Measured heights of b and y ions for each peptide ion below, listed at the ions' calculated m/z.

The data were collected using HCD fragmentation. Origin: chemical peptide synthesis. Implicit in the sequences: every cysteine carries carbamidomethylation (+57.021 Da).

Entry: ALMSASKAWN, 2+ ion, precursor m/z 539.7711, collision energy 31
133.0608	100	y1+
185.1284	74	b2+
316.1689	8	b3+
319.1401	6	y2+
403.2010	4	b4+
447.7105	12	y8++
504.2526	3	y9++
518.2722	9	y4+
605.3042	29	y5+
676.3413	36	y6+
760.4022	11	b8+
763.3734	98	y7+
894.4138	54	y8+

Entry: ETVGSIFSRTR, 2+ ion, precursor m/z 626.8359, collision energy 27
175.1190	30	y1+
231.0975	20	b2+
276.1666	8	y2+
390.2298	3	y6++
433.7458	5	y7++
462.2565	11	y8++
474.2195	4	b5+
511.7907	34	y9++
519.2997	7	y4+
562.3146	100	y10++
587.3035	6	b6+
666.3682	15	y5+
779.4523	7	y6+
866.4843	8	y7+
923.5057	21	y8+
977.5051	7	b9+
1022.5742	8	y9+
1078.5527	18	b10+

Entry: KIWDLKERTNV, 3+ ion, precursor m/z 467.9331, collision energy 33
118.0863	5	y1+
232.1292	1	y2+
242.1863	9	b2+
333.1768	1	y3+
373.7114	23	y6++
428.2656	3	b3+
430.2534	43	y7++
457.2607	1	b7++
487.7669	9	y8++
489.2780	14	y4+
535.3113	1	b8++
543.2925	31	b4+
580.8066	36	y9++
585.8351	1	b9++
618.3206	100	y5+
637.3486	20	y10++
642.8566	4	b10++
656.3766	3	b5+
746.4155	45	y6+
859.4996	16	y7+
974.5266	26	y8+
1160.6058	4	y9+

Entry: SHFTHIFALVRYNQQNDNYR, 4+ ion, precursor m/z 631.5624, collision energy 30
175.1190	4	y1+
225.0982	26	b2+
284.1297	3	y4++
305.6403	23	b5++
362.1823	16	b6++
372.1666	6	b3+
435.7165	14	b7++
452.2252	13	y3+
471.2350	11	b8++
473.2143	6	b4+
527.7771	2	b9++
567.2521	5	y4+
572.2986	6	b14+++
600.9641	3	y14+++
610.2732	44	b5+
681.2951	13	y5+
684.3450	11	y16+++
685.8134	5	y10++
718.0276	3	y17+++
723.3573	9	b6+
735.3477	16	y11++
767.0504	17	y18+++
791.8896	26	y12++
793.9150	4	b13++
809.3536	4	y6+
827.4083	67	y13++
900.9424	100	y14++
957.4845	13	y15++

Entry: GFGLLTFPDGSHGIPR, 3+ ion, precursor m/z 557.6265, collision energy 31
175.1190	13	y1+
205.0972	15	b2+
262.1186	40	b3+
272.1717	12	y2+
362.1985	9	y7++
375.2027	13	b4+
442.2773	6	y4+
468.2383	100	y9++
541.7725	51	y10++
579.3362	9	y5+
589.3344	6	b6+
592.2964	28	y11++
648.8384	27	y12++
723.3896	11	y7+
733.8912	6	y14++
935.4694	62	y9+
1082.5377	5	y10+

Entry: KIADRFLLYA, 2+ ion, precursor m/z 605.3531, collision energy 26
242.1863	8	b2+
253.1183	60	y2+
313.2234	2	b3+
366.2024	5	y3+
366.2136	5	b6++
422.7556	9	b7++
428.2504	5	b4+
479.2976	73	b8++
560.8293	97	b9++
584.3515	2	b5+
731.4199	3	b6+
782.4559	10	y6+
844.5040	24	b7+
897.4828	10	y7+
957.5880	71	b8+
968.5200	100	y8+
1081.6040	56	y9+
1120.6514	3	b9+

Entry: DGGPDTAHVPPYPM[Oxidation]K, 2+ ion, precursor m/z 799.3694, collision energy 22
147.1128	3	y1+
294.1482	3	y2+
391.2010	61	y3+
442.1569	6	b5+
543.2045	5	b6+
578.7946	3	y10++
614.2416	7	b7+
651.3171	5	y5+
684.8345	10	y12++
713.3452	15	y13++
726.3167	3	b14++
741.8559	61	y14++
748.3698	100	y6+
751.3005	20	b8+
847.4382	9	y7+
850.3690	100	b9+
947.4218	3	b10+
984.4971	9	y8+
1055.5343	3	y9+
1156.5819	4	y10+
1207.5378	37	b12+

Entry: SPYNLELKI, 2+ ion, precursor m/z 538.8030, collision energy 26
132.1019	15	y1+
185.0921	34	b2+
260.1969	36	y2+
348.1554	14	b3+
373.2809	26	y3+
446.7606	20	y7++
462.1983	14	b4+
473.2556	14	b8++
495.2870	100	y8++
502.3235	17	y4+
575.2824	13	b5+
615.4076	21	y5+
704.3250	36	b6+
729.4505	42	y6+
817.4091	42	b7+
892.5139	62	y7+
945.5040	12	b8+
989.5666	6	y8+

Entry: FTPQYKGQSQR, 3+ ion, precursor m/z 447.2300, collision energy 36
175.1190	17	y1+
249.1234	14	b2+
303.1775	5	y2+
352.1959	16	y6++
390.2096	23	y3+
433.7276	10	y7++
497.7569	5	y8++
518.2681	12	y4+
546.2833	19	y9++
575.2896	100	y5+
703.3846	58	y6+
866.4479	72	y7+
994.5065	18	y8+

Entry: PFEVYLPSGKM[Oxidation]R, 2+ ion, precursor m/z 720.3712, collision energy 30
175.1190	21	y1+
245.1284	33	b2+
374.1711	64	b3+
473.2395	37	b4+
636.3028	28	b5+
691.3556	100	y6+
749.3868	8	b6+
804.4396	33	y7+
967.5030	61	y8+
1066.5714	26	y9+
1195.6140	26	y10+